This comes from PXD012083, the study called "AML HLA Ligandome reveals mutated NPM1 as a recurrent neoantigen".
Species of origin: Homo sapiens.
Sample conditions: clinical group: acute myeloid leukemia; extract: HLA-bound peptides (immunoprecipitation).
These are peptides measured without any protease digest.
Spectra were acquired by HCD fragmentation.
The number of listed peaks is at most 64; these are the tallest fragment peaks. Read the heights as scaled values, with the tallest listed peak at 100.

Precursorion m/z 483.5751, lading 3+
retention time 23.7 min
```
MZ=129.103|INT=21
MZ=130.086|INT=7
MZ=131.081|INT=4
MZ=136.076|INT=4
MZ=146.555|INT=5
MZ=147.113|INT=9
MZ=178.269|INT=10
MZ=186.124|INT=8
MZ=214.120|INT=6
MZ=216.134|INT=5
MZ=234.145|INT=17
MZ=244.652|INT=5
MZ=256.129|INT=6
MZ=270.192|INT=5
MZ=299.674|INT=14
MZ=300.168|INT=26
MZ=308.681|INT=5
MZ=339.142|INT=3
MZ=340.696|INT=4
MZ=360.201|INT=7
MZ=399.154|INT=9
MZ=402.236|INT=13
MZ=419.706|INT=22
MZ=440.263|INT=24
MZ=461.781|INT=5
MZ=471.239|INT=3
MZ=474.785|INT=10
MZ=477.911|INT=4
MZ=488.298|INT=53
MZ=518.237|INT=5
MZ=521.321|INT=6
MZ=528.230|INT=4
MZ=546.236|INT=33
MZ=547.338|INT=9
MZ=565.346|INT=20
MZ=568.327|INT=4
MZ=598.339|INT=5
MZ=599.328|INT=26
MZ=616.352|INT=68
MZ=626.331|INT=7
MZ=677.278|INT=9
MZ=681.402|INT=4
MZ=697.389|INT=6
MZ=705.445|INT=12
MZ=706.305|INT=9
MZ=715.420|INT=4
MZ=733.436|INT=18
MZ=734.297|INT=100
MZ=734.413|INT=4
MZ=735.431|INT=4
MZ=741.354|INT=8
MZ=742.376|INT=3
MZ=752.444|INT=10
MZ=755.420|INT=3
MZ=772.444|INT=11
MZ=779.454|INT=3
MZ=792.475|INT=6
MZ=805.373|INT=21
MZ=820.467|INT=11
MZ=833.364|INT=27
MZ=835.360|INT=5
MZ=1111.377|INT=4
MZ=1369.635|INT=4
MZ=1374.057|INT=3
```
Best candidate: RMEEMGVQGGRAK, 99%
Mods: none | Explained intensity: 57% | Bonds covered: 6 of 12 | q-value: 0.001 | Protein's organism: Homo sapiens | Neutral mass: 1447.703 Da
Peak identities: b6+ 734.297, y6+ 616.352, y5+ 488.298, b4+ 546.236, b7+ 833.364, y6-NH3++ 300.168, y6-NH3+ 599.328, y1-H2O+ 129.103, a7+ 805.373, y8+ 772.444, a6+ 706.305, y1+ 147.113, b5+ 677.278, y1-NH3+ 130.086, y6++ 308.681, a4+ 518.237, y5++ 244.652, y7+ 715.420, b4-H2O+ 528.230, y8-NH3+ 755.420, b5++ 339.142
Another precursor seems to contribute: RLPPTPASK [z=2] - y2+ 234.145, b2+ 270.192, y4+ 402.236, b5+ 565.346, y7+ 697.389, b7+ 733.436, b8+ 820.467